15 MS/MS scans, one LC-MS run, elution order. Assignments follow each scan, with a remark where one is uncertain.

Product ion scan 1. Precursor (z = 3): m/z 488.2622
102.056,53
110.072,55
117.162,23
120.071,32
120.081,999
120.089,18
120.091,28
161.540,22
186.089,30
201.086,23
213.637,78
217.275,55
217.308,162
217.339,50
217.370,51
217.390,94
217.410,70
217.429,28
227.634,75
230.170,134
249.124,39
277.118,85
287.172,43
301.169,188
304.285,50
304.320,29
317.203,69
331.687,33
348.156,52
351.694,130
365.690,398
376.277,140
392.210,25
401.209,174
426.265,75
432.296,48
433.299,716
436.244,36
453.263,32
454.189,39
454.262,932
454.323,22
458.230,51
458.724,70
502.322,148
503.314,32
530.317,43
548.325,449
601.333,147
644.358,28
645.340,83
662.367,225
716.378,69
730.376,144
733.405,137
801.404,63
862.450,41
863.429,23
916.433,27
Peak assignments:
376.277	y1 +K[TMT6plex]
433.299	y2 +G
548.325	y3 +N[Deamidated]
662.367	y4 +N
331.687	y4^2
733.405	y5 +A
862.450	y6 +E
317.203	b1 +[TMT6plex]-S
454.262	b2 +H
227.634	b2^2
601.333	b3 +F
301.169	b3^2
730.376	b4 +E
365.690	b4^2
801.404	b5 +A
401.209	b5^2
458.230	b6^2 +N
530.317	y3-H2O
644.358	y4-H2O
645.340	y4-NH3
716.378	y5-NH3
426.265	a2
186.089	int AN
201.086	int EA
249.124	int FE-CO
277.118	int FE
348.156	int FEA
102.056	imm. E
110.072	imm. H
120.081	imm. F
230.170	intact tag
First choice: [TMT6plex]-SHFEANN[Deamidated]GK[TMT6plex] (confidence 0.98)
Share of listed intensity explained: 80% | Protein match: Leucine--tRNA ligase, cytoplasmic (Lars1, Q5PPJ6)

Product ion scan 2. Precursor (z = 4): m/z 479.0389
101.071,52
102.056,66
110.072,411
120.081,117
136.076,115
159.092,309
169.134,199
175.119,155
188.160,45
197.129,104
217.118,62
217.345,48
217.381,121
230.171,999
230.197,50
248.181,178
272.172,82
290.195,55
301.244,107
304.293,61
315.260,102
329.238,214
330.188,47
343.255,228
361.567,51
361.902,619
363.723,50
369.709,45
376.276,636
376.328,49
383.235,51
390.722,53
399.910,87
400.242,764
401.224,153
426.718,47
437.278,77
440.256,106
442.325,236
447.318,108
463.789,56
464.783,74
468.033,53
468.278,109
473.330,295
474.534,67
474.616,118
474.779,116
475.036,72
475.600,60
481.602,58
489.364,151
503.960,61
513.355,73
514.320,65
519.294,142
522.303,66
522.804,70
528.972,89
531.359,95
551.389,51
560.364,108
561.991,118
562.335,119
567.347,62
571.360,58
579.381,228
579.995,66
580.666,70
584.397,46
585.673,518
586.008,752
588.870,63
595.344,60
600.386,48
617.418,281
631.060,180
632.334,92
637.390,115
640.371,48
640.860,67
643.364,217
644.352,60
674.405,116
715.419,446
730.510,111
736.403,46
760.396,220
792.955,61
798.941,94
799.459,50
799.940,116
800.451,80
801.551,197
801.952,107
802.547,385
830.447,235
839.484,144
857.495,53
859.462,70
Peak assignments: none made
First choice: unknown

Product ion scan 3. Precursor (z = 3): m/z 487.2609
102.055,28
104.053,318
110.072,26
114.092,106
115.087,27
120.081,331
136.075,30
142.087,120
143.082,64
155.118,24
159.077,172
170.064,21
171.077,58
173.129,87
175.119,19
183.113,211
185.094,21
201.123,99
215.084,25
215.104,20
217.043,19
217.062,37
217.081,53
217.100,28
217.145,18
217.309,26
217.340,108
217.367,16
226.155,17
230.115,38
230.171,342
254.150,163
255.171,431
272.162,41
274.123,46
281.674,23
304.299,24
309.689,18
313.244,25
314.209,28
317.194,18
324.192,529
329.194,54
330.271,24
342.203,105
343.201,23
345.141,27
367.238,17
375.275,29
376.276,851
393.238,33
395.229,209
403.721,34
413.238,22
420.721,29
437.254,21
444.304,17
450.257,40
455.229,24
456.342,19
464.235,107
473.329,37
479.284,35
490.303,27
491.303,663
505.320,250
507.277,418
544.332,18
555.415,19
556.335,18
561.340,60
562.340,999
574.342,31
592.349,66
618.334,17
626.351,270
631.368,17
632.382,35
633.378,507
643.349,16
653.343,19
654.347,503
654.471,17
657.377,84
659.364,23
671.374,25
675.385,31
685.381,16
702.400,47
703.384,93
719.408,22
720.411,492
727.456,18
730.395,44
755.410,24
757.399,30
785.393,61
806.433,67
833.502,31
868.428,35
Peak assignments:
376.276	y1 +K[TMT6plex]
505.320	y2 +E
592.349	y3 +S
675.385	y4 +T[Dehydrated]
806.433	y5 +M
403.721	y5^2
393.238	b1 +[TMT6plex]-Y
450.257	b2 +G
507.277	b3 +G
654.347	b4 +F
785.393	b5 +M
868.428	b6 +T[Dehydrated]
574.342	y3-H2O
657.377	y4-H2O
329.194	y4-H2O^2
479.284	a3
626.351	a4
102.055	imm. E
104.053	imm. M
120.081	imm. F
136.075	imm. Y
230.171	intact tag
First choice: [TMT6plex]-YGGFMT[Dehydrated]SEK[TMT6plex] (confidence 0.75); [TMT6plex]-YGGFMTS[Dehydrated]EK[TMT6plex] (confidence 0.15)
Protein match: Pro-opiomelanocortin (Pomc, P01194)

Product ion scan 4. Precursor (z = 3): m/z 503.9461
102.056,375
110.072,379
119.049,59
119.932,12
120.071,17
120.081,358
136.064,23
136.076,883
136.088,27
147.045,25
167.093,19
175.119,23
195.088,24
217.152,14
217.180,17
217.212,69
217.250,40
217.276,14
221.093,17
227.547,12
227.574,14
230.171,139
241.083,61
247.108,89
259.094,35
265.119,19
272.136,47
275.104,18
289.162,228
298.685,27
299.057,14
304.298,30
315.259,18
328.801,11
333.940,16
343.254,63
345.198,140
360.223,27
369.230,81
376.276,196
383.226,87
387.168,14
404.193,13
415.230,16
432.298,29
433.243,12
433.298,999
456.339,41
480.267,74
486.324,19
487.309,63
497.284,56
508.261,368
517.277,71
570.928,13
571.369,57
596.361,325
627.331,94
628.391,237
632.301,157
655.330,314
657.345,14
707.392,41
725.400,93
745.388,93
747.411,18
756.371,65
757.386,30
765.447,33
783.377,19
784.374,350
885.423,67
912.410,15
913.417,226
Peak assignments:
175.119	y1 +R
289.162	y2 +N
404.193	y3 +D
517.277	y4 +L
632.301	y5 +D
745.388	y6 +L
343.254	b1 +[TMT6plex]-I
456.339	b2 +I
571.369	b3 +N[Deamidated]
628.391	b4 +G
765.447	b5 +H
383.226	b5^2
497.284	b7^2 +LD
272.136	y2-NH3
387.168	y3-NH3
315.259	a1
110.072	imm. H
230.171	intact tag
First choice: [TMT6plex]-IIN[Deamidated]GHLDLDNR (confidence 0.99)
Share of listed intensity explained: 23% | Protein match: E3 UFM1-protein ligase 1 (Ufl1, B2GV24)

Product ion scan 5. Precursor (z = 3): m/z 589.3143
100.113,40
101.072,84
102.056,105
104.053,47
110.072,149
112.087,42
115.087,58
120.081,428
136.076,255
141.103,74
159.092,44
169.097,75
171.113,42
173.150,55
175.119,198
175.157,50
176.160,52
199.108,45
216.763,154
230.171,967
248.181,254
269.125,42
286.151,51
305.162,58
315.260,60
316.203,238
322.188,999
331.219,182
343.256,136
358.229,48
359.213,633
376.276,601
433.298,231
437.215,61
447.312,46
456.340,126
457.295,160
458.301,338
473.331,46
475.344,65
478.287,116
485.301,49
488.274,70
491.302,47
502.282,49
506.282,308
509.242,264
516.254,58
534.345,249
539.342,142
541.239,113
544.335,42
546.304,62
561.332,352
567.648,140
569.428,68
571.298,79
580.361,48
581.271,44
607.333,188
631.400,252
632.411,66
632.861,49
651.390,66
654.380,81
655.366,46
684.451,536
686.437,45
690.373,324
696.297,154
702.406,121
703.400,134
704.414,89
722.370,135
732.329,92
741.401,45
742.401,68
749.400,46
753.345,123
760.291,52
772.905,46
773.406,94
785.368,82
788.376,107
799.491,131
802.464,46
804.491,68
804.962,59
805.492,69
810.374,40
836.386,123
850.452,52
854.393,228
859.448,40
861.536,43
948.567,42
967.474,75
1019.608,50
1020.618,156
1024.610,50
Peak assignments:
175.119	y1 +R
322.188	y2 +F
437.215	y3 +D
541.239	y8^2
343.256	b1 +[TMT6plex]-L
456.340	b2 +L
569.428	b3 +L
684.451	b4 +D
485.301	b6^2 +ER
722.370	b10^2
305.162	y2-NH3
732.329	y6-CH4SO
509.242	y8-CH4SO^2
315.260	a1
567.648	precursor-CH4SO^3
102.056	imm. E
104.053	imm. M
112.087	imm. R-NH3
120.081	imm. F
230.171	intact tag
First choice: [TMT6plex]-LLLDERPM[Oxidation]DDFR isolated at M+1 (confidence 0.90); [TMT6plex]-LLLDERP[Oxidation]MDDFR isolated at M+1 (confidence 0.10)
Share of listed intensity explained: 33% | Protein match: PNMA family member 8B (Pnma8b, D3ZQN3)

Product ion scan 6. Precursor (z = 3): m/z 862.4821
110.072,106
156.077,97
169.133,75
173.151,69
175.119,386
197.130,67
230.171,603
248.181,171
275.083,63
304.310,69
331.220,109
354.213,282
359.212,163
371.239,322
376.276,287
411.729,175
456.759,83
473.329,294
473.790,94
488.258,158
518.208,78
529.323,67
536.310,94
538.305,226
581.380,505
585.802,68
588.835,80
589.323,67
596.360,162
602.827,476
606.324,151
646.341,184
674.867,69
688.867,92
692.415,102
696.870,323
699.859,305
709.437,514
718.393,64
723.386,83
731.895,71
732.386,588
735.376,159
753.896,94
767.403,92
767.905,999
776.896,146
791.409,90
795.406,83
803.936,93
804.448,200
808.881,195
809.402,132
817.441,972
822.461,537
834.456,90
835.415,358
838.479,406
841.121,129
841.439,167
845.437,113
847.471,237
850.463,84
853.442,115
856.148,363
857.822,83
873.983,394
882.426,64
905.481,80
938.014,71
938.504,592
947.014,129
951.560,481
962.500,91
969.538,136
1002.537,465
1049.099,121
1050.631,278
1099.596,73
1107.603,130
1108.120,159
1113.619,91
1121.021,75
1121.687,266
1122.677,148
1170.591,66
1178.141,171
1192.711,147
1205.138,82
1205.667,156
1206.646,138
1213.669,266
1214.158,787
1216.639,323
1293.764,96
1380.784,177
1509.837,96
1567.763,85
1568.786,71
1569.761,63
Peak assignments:
175.119	y1 +R
371.239	y3 +PV
581.380	y5 +PI
709.437	y6 +Q
838.479	y7 +E
951.560	y8 +L
1050.631	y9 +V
1121.687	y10 +A
1192.711	y11 +A
1293.764	y12 +T
1380.784	y13 +S
1509.837	y14 +E
1049.099	y17^2 +TK[TMT6plex]E
1113.619	y18^2 +E
359.212	b1 +[TMT6plex]-E
488.258	b2 +E
473.790	b4^2 +TK[TMT6plex]
538.305	b5^2 +E
602.827	b6^2 +E
646.341	b7^2 +S
696.870	b8^2 +T
732.386	b9^2 +A
767.905	b10^2 +A
817.441	b11^2 +V
873.983	b12^2 +L
938.504	b13^2 +E
1002.537	b14^2 +Q
1107.603	b16^2 +PI
1205.667	b18^2 +PV
354.213	y3-NH3
692.415	y6-NH3
723.386	b9-H2O^2
331.220	a1
856.148	precursor-H2O^3
169.133	int PV-CO
197.130	int PV
230.171	intact tag
First choice: [TMT6plex]-EETK[TMT6plex]EESTAAVLEQPIPVR isolated at M+1 (confidence 0.99)
Share of listed intensity explained: 56% | Protein match: Exosome complex component 10 (Exosc10, D4A1X2)

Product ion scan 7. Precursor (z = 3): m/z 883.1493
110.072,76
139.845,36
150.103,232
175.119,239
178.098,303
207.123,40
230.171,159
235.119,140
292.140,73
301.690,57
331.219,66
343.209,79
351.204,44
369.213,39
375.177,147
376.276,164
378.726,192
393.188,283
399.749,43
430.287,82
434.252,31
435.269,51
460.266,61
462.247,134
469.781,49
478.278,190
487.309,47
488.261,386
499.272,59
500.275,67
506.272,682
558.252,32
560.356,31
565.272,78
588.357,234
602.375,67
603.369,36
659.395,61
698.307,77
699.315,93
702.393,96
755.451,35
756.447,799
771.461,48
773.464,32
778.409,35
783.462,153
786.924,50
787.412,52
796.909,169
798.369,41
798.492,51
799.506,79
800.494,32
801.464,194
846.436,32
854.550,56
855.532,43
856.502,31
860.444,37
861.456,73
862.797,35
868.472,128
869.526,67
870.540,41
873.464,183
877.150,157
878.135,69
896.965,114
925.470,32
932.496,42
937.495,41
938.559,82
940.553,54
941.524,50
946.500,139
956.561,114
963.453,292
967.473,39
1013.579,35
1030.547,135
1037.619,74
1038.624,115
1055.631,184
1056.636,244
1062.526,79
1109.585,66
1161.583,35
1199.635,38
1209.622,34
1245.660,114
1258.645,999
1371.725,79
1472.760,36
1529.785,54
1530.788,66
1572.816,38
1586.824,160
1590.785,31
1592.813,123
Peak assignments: none made
First choice: unassigned

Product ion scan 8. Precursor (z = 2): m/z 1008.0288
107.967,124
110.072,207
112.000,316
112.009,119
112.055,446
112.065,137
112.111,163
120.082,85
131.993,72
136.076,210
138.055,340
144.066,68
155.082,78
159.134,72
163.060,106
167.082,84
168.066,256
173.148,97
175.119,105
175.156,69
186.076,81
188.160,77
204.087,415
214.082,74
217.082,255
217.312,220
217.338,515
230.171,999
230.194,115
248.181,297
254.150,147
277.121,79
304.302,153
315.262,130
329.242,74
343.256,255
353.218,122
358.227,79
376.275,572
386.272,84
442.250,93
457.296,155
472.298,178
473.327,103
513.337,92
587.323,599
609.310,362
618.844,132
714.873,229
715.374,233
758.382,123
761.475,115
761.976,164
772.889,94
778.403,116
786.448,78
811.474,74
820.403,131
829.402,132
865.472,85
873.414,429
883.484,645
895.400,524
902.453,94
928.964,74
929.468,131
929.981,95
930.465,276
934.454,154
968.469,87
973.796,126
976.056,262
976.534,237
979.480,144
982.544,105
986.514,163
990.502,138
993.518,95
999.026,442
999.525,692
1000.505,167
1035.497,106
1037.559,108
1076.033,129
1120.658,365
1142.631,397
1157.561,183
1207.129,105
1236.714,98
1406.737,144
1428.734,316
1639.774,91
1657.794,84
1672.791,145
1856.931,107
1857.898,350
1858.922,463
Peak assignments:
376.275	y1 +K[TMT6plex]
1120.658	y8
1428.734	y11 +GND[Cation:Na]
714.873	y11^2
1672.791	y13 +ED
343.256	b1 +[TMT6plex]-I
472.298	b2 +E
587.323	b3 +D
758.382	b5 +GN
895.400	b6 +D[Cation:Na]
1639.774	b13
315.262	a1
999.026	precursor-H2O^2
999.525	precursor-NH3^2
120.082	imm. F
230.171	intact tag
715.374	y11^2+i
First choice: [TMT6plex]-IEDGNDFGVAIQEK[TMT6plex] with a sodium ion in place of a proton (+21.982 Da); the site is not settled (confidence 0.30)

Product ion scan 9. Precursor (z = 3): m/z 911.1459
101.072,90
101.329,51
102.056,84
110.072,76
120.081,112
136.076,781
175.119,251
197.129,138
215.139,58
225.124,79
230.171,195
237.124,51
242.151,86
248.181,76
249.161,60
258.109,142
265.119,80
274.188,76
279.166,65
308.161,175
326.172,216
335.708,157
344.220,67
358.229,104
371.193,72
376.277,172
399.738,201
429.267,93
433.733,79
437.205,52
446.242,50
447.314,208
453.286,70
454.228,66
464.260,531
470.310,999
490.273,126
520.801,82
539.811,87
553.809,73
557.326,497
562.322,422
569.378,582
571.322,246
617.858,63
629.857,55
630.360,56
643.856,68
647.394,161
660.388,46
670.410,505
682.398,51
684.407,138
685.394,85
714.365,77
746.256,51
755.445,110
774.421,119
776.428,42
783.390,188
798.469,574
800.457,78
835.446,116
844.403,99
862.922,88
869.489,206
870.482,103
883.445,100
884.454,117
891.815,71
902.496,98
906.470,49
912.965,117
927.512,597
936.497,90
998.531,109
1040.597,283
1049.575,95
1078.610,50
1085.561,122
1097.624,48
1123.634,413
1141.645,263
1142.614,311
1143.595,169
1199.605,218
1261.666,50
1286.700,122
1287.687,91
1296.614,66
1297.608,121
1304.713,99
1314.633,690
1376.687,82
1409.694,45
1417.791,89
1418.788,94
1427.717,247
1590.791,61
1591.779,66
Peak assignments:
175.119	y1 +R
274.188	y2 +V
470.310	y4 +PV
569.378	y5 +V
684.407	y6 +D
755.445	y7 +A
869.489	y8 +N
998.531	y9 +E
1085.561	y10 +S
1199.605	y12 +GG
1314.633	y13 +N[Deamidated]
1427.717	y14 +L
714.365	y14^2
1590.791	y15 +Y
358.229	b1 +[TMT6plex]-Q
429.267	b2 +A
557.326	b3 +Q
670.410	b4 +L
798.469	b5 +Q
927.512	b6 +E
1040.597	b7 +L
1141.645	b8 +T
1304.713	b9 +Y
1417.791	b10 +L
453.286	y4-NH3
1296.614	y13-H2O
1297.608	y13-NH3
1409.694	y14-H2O
1123.634	b8-H2O
1286.700	b9-H2O
1287.687	b9-NH3
197.129	int VP
215.139	int LT
237.124	int TY-CO
242.151	int QL
258.109	int QE
265.119	int TY
371.193	int LQE
101.072	imm. Q
102.056	imm. E
136.076	imm. Y
230.171	intact tag
1418.788	b10+i
First choice: [TMT6plex]-QAQLQELTYLN[Deamidated]GGSENADVPVVR (confidence 0.99)
Share of listed intensity explained: 60% | Protein match: KH domain-containing, RNA-binding, signal transduction-associated protein 3 (Khdrbs3, Q9JLP1)

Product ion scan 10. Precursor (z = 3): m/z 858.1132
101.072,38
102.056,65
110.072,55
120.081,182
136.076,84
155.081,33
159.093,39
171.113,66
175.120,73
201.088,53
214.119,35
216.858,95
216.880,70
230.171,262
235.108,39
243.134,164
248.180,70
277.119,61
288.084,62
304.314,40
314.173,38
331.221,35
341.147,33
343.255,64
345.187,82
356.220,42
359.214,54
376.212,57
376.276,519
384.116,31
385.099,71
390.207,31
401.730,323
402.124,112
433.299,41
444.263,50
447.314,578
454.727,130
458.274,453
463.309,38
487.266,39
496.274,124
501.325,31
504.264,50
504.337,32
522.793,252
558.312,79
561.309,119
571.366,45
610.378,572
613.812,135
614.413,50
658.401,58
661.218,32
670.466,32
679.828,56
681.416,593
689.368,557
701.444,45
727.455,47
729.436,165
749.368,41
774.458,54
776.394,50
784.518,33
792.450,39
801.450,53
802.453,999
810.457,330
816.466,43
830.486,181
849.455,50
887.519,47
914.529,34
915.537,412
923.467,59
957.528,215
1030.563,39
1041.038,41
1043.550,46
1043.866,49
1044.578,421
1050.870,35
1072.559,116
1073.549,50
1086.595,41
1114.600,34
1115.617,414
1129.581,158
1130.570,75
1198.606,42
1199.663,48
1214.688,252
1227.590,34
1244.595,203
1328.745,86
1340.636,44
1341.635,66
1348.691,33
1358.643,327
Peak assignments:
376.276	y1 +K[TMT6plex]
447.314	y2 +A
610.378	y3 +Y
681.416	y4 +A
810.457	y5 +E
957.528	y6 +F
1072.559	y7 +D
1129.581	y8 +G
1244.595	y9 +N[Deamidated]
1358.643	y10 +N
679.828	y10^2
331.221	b1 +[TMT6plex]-T
561.309	b3 +TE
689.368	b4 +Q
802.453	b5 +L
915.537	b6 +I
1044.578	b7 +E
1115.617	b8 +A
1214.688	b9 +V
792.450	y5-H2O
1340.636	y10-H2O
774.458	a5
171.113	int AV
201.088	int EA
214.119	int VN
235.108	int AY
243.134	int IE
277.119	int FE
288.084	int N[Deamidated]GD
314.173	int IEA
356.220	int LIE
402.124	int NN[Deamidated]GD
101.072	imm. Q
102.056	imm. E
120.081	imm. F
136.076	imm. Y
230.171	intact tag
1341.635	y10-H2O+i
First choice: [TMT6plex]-TTEQLIEAVNN[Deamidated]GDFEAYAK[TMT6plex] (confidence 0.95)
Share of listed intensity explained: 66% | Protein match: Calcium/calmodulin-dependent protein kinase type II subunit beta (Camk2b, P08413)

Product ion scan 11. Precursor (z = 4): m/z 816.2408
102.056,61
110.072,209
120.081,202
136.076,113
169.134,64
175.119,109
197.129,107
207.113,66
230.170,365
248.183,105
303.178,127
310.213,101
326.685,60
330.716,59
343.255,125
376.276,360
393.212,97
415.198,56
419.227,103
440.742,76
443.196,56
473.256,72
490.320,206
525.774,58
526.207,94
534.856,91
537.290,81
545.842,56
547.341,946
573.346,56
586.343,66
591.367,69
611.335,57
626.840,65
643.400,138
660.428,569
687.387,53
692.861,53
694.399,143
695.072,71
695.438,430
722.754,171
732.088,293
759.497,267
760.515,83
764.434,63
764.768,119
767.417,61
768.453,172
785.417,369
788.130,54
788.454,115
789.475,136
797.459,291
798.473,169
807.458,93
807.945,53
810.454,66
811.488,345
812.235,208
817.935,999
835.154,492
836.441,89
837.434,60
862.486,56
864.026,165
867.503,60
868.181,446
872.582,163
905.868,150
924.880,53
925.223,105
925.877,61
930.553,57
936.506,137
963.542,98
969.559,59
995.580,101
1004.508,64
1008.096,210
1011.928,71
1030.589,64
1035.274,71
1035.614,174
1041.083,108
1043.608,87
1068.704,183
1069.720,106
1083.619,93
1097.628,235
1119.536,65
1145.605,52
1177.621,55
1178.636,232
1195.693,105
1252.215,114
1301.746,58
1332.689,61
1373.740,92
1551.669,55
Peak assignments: none made
First choice: no confident match

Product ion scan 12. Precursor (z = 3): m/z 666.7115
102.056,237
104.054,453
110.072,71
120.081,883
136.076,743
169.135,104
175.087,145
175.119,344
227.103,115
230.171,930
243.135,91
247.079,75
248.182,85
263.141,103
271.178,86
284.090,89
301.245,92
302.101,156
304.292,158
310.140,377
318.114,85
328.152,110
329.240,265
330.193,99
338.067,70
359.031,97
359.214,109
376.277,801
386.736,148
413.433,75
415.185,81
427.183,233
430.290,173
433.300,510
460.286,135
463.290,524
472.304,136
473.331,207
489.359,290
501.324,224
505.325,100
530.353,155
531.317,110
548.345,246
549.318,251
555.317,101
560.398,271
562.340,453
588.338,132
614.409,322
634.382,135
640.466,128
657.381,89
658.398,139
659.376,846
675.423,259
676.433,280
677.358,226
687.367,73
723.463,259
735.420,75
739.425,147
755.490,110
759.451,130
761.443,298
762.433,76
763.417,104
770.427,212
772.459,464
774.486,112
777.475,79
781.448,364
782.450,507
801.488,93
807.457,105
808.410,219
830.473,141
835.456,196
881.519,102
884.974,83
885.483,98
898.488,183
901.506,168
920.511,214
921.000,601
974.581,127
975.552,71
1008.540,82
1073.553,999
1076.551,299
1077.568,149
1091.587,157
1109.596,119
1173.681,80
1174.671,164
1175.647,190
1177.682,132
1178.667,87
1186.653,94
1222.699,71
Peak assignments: none made
First choice: unassigned

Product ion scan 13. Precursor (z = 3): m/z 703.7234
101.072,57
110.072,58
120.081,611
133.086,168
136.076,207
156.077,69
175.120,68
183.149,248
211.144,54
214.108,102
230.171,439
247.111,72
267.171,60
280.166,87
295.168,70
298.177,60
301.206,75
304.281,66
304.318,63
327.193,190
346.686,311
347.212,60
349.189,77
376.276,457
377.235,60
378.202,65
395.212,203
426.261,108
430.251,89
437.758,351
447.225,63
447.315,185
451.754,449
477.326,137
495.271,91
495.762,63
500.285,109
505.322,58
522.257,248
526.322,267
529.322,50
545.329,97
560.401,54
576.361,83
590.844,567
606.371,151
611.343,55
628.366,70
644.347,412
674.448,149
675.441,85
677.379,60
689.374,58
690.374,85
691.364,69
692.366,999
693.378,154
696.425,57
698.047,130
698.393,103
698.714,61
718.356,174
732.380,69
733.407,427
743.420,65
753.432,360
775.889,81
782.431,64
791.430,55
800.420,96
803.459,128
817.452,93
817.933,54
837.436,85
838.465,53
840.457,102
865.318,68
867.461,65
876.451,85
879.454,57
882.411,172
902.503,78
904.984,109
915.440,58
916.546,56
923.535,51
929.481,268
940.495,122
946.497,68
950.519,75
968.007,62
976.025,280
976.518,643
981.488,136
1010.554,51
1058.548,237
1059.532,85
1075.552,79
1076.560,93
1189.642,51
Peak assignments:
376.276	y1 +K[TMT6plex]
447.315	y2 +A
560.401	y3 +L
674.448	y4 +N
526.322	y7^2 +LLE[Cation:Na]
590.844	y8^2 +E
733.407	y11^2 +VAD
840.457	y13^2 +VD
904.984	y14^2 +E
301.206	b1 +[TMT6plex]-A
430.251	b2 +E
529.322	b3 +V
644.347	b4 +D
743.420	b5 +V
929.481	b7 +AD
698.047	precursor-NH3^3
378.202	int LLE[Cation:Na]
230.171	intact tag
First choice: [TMT6plex]-AEVDVADELLENLAK[TMT6plex] with a sodium ion in place of a proton (+21.982 Da); the site is not settled (confidence 0.90)
Protein match: Sad1 and UNC84 domain containing 1 (Get4, A0A8I6A965)

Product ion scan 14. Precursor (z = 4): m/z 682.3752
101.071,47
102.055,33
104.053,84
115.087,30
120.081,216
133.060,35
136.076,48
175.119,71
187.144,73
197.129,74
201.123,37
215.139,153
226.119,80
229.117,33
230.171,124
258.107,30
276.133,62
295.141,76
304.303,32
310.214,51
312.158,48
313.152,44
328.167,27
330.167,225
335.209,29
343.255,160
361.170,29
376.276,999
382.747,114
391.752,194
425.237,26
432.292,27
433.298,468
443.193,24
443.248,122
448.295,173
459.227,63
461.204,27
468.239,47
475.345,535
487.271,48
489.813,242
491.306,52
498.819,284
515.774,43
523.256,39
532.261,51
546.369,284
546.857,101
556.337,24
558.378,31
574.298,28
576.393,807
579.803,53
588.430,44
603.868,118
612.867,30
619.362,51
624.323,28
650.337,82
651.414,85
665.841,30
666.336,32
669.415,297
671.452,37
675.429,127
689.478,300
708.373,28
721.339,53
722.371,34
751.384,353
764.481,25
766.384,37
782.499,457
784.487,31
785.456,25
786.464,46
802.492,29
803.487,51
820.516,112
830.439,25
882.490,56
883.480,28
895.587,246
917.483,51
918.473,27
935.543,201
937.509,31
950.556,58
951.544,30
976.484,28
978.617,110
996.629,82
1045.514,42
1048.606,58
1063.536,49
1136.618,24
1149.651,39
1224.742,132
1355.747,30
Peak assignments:
376.276	y1 +K[TMT6plex]
433.298	y2 +G
675.429	y4 +EL
803.487	y5 +Q
950.556	y6 +F
487.271	b2 +[TMT6plex]-EQ
650.337	b3 +Y
751.384	b4 +T
976.484	b6 +PQ
1063.536	b7 +S
786.464	y5-NH3
830.439	b5-H2O
1045.514	b7-H2O
295.141	int PQS-H2O
312.158	int LES-H2O
313.152	int PQS
330.167	int LES
101.071	imm. Q
102.055	imm. E
120.081	imm. F
136.076	imm. Y
230.171	intact tag
First choice: [TMT6plex]-EQYTPQSLATLESVFQELGK[TMT6plex] (confidence 0.99)
Share of listed intensity explained: 30% | Cleavage: one end was not made by the enzyme

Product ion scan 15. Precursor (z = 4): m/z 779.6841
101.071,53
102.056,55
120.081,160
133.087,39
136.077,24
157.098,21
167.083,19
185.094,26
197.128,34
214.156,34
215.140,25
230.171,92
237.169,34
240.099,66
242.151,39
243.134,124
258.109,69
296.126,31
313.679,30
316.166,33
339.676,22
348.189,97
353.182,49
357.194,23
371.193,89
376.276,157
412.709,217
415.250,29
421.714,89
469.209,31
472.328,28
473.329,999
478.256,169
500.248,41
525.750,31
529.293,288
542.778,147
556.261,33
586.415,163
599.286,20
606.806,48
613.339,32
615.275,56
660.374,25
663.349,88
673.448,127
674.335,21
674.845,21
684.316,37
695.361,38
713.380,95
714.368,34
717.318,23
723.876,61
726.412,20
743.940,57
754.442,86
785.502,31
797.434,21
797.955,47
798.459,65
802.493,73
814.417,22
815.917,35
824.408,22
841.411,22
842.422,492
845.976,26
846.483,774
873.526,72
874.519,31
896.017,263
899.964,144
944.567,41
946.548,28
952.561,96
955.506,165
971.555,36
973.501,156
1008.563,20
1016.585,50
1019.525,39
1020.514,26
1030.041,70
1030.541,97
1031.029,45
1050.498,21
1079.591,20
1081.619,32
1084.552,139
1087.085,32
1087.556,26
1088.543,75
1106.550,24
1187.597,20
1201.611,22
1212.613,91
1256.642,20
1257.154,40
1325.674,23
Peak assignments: none made
First choice: unknown

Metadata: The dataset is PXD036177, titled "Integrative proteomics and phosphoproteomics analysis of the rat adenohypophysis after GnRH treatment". Taxonomy: Rattus norvegicus. The sample: material: adenohypophysis; multiplexed conditions: negative control and GnRH (gonadorelin) treated. The peptides result from digestion with trypsin. Fragmentation was carried out by HCD, with Q Exactive HF as the instrument.